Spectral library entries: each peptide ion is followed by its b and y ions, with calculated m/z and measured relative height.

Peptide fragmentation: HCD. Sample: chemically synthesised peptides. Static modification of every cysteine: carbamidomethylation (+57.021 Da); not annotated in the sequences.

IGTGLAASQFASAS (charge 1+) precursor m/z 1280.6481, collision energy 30
171.113;8 b2
177.087;8 y2
272.160;27 b3
329.182;77 b4
442.266;44 b5
482.225;25 y5
513.303;67 b6
584.340;85 b7
610.283;17 y6
671.372;44 b8
768.352;12 y8
799.431;100 b9
946.499;85 b10
1017.536;40 b11
1175.605;12 b13

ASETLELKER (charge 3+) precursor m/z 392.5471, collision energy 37
159.076;15 b2
175.119;66 y1
216.632;2 y3 2+
273.174;6 y4 2+
304.162;25 y2
337.695;3 y5 2+
394.237;9 y6 2+
432.257;46 y3
444.761;5 y7 2+
545.341;80 y4
674.383;100 y5
787.467;40 y6
888.515;25 y7

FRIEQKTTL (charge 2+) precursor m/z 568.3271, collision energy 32
132.102;8 y1
233.150;55 y2
304.177;14 b2
334.197;7 y3
337.685;1 b5 2+
401.732;6 b6 2+
417.261;7 b3
452.256;71 b7 2+
462.292;7 y4
502.780;37 b8 2+
546.303;53 b4
590.351;4 y5
674.362;59 b5
719.393;2 y6
802.457;100 b6
832.477;3 y7
903.505;19 b7
1004.552;2 b8

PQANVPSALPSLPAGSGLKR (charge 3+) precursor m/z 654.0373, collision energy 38
175.119;13 y1
226.119;17 b2
297.156;11 b3
303.214;1 y2
309.190;1 y6 2+
344.709;2 y7 2+
393.235;21 y8 2+
411.199;18 b4
449.777;1 y9 2+
473.319;3 y4
510.267;35 b5
541.819;2 y11 2+
560.352;3 y5
617.373;17 y6
688.410;20 y7
694.352;5 b7
765.389;17 b8
785.463;100 y8
878.473;9 b9
898.547;5 y9
985.579;9 y10
1062.558;1 b11
1082.632;37 y11
1195.716;1 y12

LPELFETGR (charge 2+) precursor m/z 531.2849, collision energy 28
211.144;7 b2
232.140;1 y2
333.188;4 y3
340.187;12 b3
453.271;3 b4
462.231;8 y4
474.743;100 y8 2+
609.299;22 y5
722.383;20 y6
851.426;23 y7
948.479;11 y8

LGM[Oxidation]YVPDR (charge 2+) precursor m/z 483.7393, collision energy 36
171.113;16 b2
175.119;59 y1
290.146;3 y2
318.148;14 b3
387.199;100 y3
481.212;2 b4
486.267;40 y4
649.330;83 y5
796.366;3 y6
853.387;13 y7

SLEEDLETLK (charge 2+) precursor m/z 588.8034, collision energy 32
147.113;39 y1
201.123;70 b2
260.197;29 y2
330.166;9 b3
361.245;30 y3
459.209;6 b4
490.287;22 y4
603.371;22 y5
718.398;29 y6
847.441;48 y7
976.483;100 y8
1089.567;1 y9

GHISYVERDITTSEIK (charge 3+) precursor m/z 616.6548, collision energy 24
147.113;7 y1
195.088;51 b2
260.197;20 y2
308.172;24 b3
395.204;2 b4
585.799;2 b10 2+
645.849;5 y11 2+
678.367;2 y6
727.380;10 y12 2+
770.896;78 y13 2+
786.378;15 b7
794.884;17 b14 2+
827.438;100 y14 2+
851.426;5 b15 2+

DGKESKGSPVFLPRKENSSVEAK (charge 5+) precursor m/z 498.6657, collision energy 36
147.113;54 y1
173.056;7 b2
218.150;100 y2
223.634;3 y4 2+
267.150;2 y5 2+
296.147;1 b9 3+
301.151;10 b3
310.666;2 y6 2+
323.164;5 b6 2+
347.193;25 y3
351.674;4 b7 2+
395.190;20 b8 2+
415.558;4 y11 3+
415.887;4 b12 3+
430.193;19 b4
443.717;14 b9 2+
446.261;25 y4
453.253;2 y12 3+
493.251;29 b10 2+
496.256;5 y9 2+
500.272;6 b14 3+
502.275;4 y13 3+
517.225;11 b5
533.293;17 y5
535.298;5 y14 3+
566.785;15 b11 2+
567.649;23 y15 3+
574.307;2 y10 2+
585.984;3 b16 3+
596.660;2 y16 3+
615.667;2 y17 3+
620.325;7 y6
622.833;48 y11 2+
623.327;37 b12 2+
623.999;2 b17 3+
645.320;4 b6
653.009;1 b18 3+
658.365;2 y18 3+
679.375;13 y12 2+
682.020;3 b19 3+
702.342;2 b7
734.368;2 y7
752.910;43 y13 2+
789.374;4 b8
802.444;10 y14 2+
850.970;5 y15 2+
985.495;3 b10

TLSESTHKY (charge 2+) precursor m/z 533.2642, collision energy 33
182.081;2 y1
215.139;27 b2
302.171;3 b3
310.176;10 y2
382.682;1 y6 2+
426.198;15 y7 2+
447.235;12 y3
482.740;8 y8 2+
548.283;4 y4
635.315;15 y5
764.357;11 y6
851.389;100 y7
964.473;4 y8